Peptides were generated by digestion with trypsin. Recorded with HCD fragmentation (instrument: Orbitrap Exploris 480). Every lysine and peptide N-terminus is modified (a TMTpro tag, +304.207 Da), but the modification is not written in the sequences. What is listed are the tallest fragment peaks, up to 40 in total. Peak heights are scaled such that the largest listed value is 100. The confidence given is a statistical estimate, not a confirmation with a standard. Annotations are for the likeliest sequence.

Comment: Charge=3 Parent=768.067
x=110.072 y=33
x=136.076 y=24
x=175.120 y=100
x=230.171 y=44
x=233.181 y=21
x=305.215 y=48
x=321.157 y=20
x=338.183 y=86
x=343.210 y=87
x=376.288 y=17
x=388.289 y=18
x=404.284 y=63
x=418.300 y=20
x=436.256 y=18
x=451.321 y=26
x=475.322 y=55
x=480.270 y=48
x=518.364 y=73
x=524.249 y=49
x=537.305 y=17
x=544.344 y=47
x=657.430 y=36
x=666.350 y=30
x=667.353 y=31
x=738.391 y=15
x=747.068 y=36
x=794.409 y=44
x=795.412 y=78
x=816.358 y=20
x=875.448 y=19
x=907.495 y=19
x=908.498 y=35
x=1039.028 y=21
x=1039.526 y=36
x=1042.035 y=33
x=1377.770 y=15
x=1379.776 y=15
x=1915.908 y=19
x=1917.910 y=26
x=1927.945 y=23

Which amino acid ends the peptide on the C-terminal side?
Arginine [R].

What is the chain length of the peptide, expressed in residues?
The peptide is 13 residues long.

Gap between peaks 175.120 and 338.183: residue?
For a gap of 163.063, the match is tyrosine (Y), with residue mass 163.063.

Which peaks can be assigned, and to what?
y1 175.120
y2 338.183
y4 524.249
y6 816.358
b1 436.256
b2 537.305
y2-NH3 321.157
Y immonium 136.076
cleaved tag 305.215

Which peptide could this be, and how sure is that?
MTIM(ox)EQKYEGEYR (0.98)